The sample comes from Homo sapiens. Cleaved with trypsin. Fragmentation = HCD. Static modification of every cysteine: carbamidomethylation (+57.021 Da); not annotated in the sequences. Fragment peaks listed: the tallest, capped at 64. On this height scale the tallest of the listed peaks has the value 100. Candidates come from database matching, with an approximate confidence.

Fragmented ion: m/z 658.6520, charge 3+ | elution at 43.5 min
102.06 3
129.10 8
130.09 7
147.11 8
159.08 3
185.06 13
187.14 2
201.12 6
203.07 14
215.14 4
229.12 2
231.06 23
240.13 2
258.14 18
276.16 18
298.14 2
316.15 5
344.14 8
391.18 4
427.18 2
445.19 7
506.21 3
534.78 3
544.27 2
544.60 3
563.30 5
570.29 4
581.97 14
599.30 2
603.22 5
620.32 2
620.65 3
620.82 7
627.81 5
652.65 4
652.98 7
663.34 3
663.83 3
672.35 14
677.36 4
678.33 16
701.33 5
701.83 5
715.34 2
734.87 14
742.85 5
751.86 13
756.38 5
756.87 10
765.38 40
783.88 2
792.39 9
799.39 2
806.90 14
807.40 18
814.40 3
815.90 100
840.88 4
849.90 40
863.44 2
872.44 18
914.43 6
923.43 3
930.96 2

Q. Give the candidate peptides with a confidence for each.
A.
- DDITGEPLIRRSDDN[Deamidated]EK (0.99)

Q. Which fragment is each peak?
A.
| m/z | ion |
|---|---|
| 102.06 | immonium E |
| 129.10 | y1-H2O |
| 130.09 | y1-NH3 |
| 147.11 | y1 |
| 159.08 | internal TG |
| 187.14 | internal IT-CO |
| 201.12 | internal DI-CO |
| 203.07 | a2 |
| 215.14 | internal IT |
| 229.12 | internal DI |
| 231.06 | b2 |
| 258.14 | y2-H2O |
| 276.16 | y2 |
| 316.15 | a3 |
| 344.14 | b3 |
| 391.18 | y3 |
| 427.18 | b4-H2O |
| 445.19 | b4 |
| 506.21 | y4 |
| 544.27 | y14(3+) |
| 544.60 | y14(3+) isotope |
| 581.97 | y15(3+) |
| 603.22 | y5-H2O |
| 652.65 | precursor-H2O(3+) |
| 652.98 | precursor-NH3(3+) |
| 663.34 | y11-H2O(2+) |
| 663.83 | y11-NH3(2+) |
| 672.35 | y11(2+) |
| 677.36 | b12(2+) |
| 734.87 | b13(2+) |
| 756.38 | y13-H2O(2+) |
| 756.87 | y13-NH3(2+) |
| 765.38 | y13(2+) |
| 792.39 | b14(2+) |
| 806.90 | y14-H2O(2+) |
| 807.40 | y14-NH3(2+) |
| 815.90 | y14(2+) |
| 849.90 | b15(2+) |
| 863.44 | y15-H2O(2+) |
| 872.44 | y15(2+) |
| 914.43 | b16(2+) |